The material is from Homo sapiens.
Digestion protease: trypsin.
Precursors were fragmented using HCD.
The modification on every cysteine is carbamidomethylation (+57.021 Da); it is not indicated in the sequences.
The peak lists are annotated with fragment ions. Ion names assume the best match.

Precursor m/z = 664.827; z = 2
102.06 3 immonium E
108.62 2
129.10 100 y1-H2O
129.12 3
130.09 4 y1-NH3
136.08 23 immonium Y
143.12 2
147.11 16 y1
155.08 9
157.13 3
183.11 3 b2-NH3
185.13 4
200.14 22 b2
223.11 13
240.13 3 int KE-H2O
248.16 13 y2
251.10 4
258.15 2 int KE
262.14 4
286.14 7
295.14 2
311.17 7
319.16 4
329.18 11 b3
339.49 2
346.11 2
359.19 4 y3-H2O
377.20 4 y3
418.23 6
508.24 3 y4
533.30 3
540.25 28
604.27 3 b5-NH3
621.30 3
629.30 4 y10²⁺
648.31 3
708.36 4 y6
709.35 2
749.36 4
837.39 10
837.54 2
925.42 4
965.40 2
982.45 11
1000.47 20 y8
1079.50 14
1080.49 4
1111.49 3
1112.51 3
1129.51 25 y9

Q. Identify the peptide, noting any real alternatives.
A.
* AKEYESLMETK - 0.99

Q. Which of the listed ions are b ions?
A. b2 and b3.